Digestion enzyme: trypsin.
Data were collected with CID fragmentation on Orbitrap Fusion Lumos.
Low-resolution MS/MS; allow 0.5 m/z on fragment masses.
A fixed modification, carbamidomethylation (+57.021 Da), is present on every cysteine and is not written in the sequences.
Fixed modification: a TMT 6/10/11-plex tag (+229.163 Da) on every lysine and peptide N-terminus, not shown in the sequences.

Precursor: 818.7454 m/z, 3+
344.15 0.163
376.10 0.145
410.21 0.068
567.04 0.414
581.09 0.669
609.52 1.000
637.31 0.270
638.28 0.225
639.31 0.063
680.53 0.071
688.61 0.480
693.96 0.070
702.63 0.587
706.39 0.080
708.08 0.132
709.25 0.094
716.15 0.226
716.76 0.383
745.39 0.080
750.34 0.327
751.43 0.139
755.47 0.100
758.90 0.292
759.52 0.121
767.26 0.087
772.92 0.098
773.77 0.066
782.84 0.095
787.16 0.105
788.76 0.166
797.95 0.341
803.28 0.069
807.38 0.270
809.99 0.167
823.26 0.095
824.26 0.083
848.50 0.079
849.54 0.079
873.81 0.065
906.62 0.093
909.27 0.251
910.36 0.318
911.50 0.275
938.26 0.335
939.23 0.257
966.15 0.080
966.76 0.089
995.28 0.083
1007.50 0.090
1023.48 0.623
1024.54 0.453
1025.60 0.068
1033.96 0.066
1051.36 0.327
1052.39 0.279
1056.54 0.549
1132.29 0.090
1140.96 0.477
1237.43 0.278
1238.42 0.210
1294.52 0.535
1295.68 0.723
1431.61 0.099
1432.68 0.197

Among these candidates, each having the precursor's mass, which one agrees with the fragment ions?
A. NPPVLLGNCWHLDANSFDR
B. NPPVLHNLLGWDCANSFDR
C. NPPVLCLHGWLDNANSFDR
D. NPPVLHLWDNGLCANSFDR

Answer: C
Tally of matched b and y ions: 12 for A, 10 for B, 24 for C and 11 for D.

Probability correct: 99%
Fragment ions:
b1: 344.15
b8++: 581.09
b9++: 609.52
b4: 637.31
b10++: 702.63
y6: 709.25
y12++: 716.76
b5: 750.34
b5 iso1: 751.43
b11++: 758.90
y13++: 772.92
b12-H2O++: 807.38
y7: 823.26
b13++: 873.81
y15++ or b14++: 909.27
b6: 910.36
y8: 938.26
y8 iso1: 939.23
b15++: 966.15
y17++: 1007.50
b7: 1023.48
b7 iso1: 1024.54
y9: 1051.36
b18++: 1140.96
y10: 1237.43
y10 iso1: 1238.42
y11: 1294.52
y12: 1431.61